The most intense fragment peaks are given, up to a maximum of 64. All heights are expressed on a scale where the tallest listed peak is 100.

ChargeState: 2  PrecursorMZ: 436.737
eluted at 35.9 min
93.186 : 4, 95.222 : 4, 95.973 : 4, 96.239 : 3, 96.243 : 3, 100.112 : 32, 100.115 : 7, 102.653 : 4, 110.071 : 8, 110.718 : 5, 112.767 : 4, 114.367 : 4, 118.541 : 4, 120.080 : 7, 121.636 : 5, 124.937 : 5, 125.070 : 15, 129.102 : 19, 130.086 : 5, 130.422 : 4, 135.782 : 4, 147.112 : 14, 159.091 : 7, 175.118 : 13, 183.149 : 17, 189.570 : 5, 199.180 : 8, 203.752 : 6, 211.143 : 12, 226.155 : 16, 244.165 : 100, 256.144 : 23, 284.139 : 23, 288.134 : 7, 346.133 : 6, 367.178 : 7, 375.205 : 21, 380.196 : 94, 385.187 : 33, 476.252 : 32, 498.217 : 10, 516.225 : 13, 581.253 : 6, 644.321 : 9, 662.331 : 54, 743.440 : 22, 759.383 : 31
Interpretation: LPWTMPK [firm, 99%]
Modifications: none; Elemental formula: C42H65N9O9S; Calculated monoisotopic mass: 871.4626 Da; Share of listed intensity explained: 73%; Backbone bonds with an ion: 6 of 6; Taxon: Flavobacterium johnsoniae; Precursor neutral mass: 871.459 Da
Identified fragments:
| m/z | ion |
|---|---|
| 129.102 | y1-H2O |
| 130.086 | y1-NH3 |
| 147.112 | y1 |
| 159.091 | Imm-W |
| 183.149 | a2 |
| 211.143 | b2 |
| 226.155 | y2-H2O |
| 244.165 | y2 |
| 256.144 | internal PW-CO |
| 284.139 | internal PW |
| 288.134 | internal WT |
| 367.178 | internal PWT-H2O |
| 375.205 | y3 |
| 380.196 | y6++ |
| 385.187 | internal PWT |
| 476.252 | y4 |
| 516.225 | internal PWTM |
| 644.321 | y5-H2O |
| 662.331 | y5 |
| 759.383 | y6 |

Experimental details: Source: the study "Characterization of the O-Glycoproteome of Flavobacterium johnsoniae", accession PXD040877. The sample analysed here came from Flavobacterium johnsoniae UW101. Conditions of this sample: strain: UW101; extract: SDS-PAGE gel bands, trypsin digest. Digest: trypsin. The measurements were made on Orbitrap Fusion Lumos.